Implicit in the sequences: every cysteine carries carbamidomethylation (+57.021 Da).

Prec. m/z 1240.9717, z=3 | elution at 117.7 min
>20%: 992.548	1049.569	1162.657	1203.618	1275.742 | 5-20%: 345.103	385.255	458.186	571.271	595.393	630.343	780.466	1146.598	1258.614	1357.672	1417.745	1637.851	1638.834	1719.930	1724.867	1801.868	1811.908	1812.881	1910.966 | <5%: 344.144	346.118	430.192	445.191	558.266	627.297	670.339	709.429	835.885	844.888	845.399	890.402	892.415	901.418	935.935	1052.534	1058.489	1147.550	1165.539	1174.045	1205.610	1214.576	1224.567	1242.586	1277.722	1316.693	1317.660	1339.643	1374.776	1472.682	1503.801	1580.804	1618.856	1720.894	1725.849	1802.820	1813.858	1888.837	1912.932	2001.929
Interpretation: EEISQM(ox)RPATVVDESLSLTDEVILGPDANPLPLR
Confidence in the match: near certain
Formula: C160H266N42O57S | Calculated mass: 3719.8928 Da | Mass error: +0.1 ppm | Share of listed intensity explained: 62% | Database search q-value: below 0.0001 | Protein match: Carboxylesterase (BATR1942_06670, A0ABN3ZDQ0) | Protein positions: 31-64 | Protein's organism: Bacillus atrophaeus | Residues the ladder does not order: E1-R7, P8-A9, T10-V11, E14-S15, S17-L18, D20-E21, P26-D27, P30-L31, P32-R34
Peak annotations: 344.14 int. VDE | 385.26 y3 | 445.19 int. DESL | 571.27 b10-18(2+) | 595.39 y5 | 670.34 b12-18(2+) | 709.43 y6 | 780.47 y7 | 835.89 b15-18(2+) | 844.89 b15(2+) | 890.40 b7 | 892.42 b16-18(2+) | 901.42 b16(2+) | 935.94 b17-18(2+) | 992.55 y9 | 1049.57 y10 | 1058.49 b9 | 1162.66 y11 | 1165.54 b21-17(2+) | 1174.05 b21(2+) | 1214.58 b22-18(2+) | 1258.61 b11 | 1275.74 y12 | 1339.64 b12-18 | 1357.67 b12 | 1472.68 b13 | 1618.86 y15 | 1719.93 y16 | 1801.87 b16

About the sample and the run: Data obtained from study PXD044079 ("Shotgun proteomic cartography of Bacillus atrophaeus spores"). Source organism: Bacillus atrophaeus ATCC 9372. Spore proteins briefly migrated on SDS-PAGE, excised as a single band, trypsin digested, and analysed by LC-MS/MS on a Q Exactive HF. Sample details: strain: ATCC 9372; material: spores; extract: SDS-PAGE single band, trypsin digest. Enzymatic digestion was performed using trypsin. For these measurements the instrument was Q Exactive HF.